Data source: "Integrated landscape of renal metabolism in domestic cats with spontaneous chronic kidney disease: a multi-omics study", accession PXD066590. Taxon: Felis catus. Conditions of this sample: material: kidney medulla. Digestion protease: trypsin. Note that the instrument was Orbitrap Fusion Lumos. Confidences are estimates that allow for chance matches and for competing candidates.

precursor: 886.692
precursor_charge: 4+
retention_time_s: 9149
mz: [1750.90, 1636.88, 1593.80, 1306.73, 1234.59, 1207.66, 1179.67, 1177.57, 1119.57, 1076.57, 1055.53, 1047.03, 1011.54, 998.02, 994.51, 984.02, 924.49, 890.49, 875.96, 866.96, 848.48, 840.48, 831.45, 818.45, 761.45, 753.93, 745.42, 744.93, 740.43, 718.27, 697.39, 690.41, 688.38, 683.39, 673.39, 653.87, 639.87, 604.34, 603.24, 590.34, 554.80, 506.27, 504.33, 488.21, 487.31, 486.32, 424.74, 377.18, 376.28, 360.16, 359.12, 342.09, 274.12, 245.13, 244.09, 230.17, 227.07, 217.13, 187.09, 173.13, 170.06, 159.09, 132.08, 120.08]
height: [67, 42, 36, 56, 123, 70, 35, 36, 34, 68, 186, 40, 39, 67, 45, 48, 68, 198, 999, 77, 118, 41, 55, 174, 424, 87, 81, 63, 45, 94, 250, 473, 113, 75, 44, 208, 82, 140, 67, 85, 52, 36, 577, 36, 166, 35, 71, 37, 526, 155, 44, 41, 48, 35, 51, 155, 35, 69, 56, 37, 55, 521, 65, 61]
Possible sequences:
  (tmt)-SFIRDYPVVSIEDPFDQDDWEAWQK(tmt) (confidence 99%)
Modifications: a TMT 6/10/11-plex tag on the N-terminus and a TMT 6/10/11-plex tag on K25
Chemical formula: C158[13C]8H237N35[15N]2O49
Intensity explained: 89%
Bond coverage: 19 of 24
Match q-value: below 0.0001
From protein: phosphopyruvate hydratase (ENO1, A0ABI8AHC4)
Position in protein: 282-306
Measured neutral mass: 3542.739 Da
Stretches of unproven order: S1-D5
Assignments: [(376.28, "y_1"), (504.33, "y_2"), (690.41, "y_3"), (761.45, "y_4"), (890.49, "y_5"), (1076.57, "y_6"), (848.48, "b_5"), (424.74, "b_5^2+"), (1011.54, "b_6"), (506.27, "b_6^2+"), (554.80, "b_7^2+"), (1207.66, "b_8"), (604.34, "b_8^2+"), (1306.73, "b_9"), (653.87, "b_9^2+"), (697.39, "b_10^2+"), (753.93, "b_11^2+"), (818.45, "b_12^2+"), (1750.90, "b_13"), (875.96, "b_13^2+"), (924.49, "b_14^2+"), (998.02, "b_15^2+"), (1055.53, "b_16^2+"), (1119.57, "b_17^2+"), (1234.59, "b_19^2+"), (486.32, "y_2-H2O"), (487.31, "y_2-NH3"), (673.39, "y_3-NH3"), (831.45, "b_5-NH3"), (994.51, "b_6-NH3"), (688.38, "b_10-H2O^2+"), (744.93, "b_11-H2O^2+"), (866.96, "b_13-H2O^2+"), (1047.03, "b_16-NH3^2+"), (1179.67, "a_8"), (217.13, "int. PF-CO"), (244.09, "int. DQ"), (245.13, "int. PF"), (359.12, "int. DQD"), (360.16, "int. DPF"), (488.21, "int. PFDQ"), (603.24, "int. PFDQD"), (718.27, "int. PFDQDD"), (120.08, "imm F"), (159.09, "imm W"), (230.17, "tag ion"), (745.42, "b_11-H2O^2+ M+1")]